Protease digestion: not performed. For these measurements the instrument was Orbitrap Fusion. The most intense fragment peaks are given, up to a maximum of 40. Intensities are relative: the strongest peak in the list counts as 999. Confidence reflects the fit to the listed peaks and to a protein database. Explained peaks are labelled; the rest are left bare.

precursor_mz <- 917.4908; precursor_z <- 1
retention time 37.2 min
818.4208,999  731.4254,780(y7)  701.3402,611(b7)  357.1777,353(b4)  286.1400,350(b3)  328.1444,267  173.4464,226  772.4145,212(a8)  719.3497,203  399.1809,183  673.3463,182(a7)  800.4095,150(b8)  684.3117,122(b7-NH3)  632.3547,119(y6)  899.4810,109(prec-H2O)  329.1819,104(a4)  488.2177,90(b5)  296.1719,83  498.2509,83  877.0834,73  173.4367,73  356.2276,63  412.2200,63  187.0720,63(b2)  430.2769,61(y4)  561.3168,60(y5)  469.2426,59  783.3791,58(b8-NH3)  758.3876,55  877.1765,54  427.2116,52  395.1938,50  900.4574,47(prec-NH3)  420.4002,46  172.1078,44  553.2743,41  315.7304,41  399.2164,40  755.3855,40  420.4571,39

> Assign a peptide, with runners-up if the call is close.
GEVAMGRVV, 99%

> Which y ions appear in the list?
y4, y5, y6 and y7.

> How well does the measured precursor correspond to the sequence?
The computed m/z is 917.4873; the error is therefore +3.8 ppm.

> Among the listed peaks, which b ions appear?
b2, b3, b4, b5, b7 and b8.

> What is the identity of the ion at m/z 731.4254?
Identity of m/z 731.4254: y7 - the last 7 residues (VAMGRVV), charge 1+.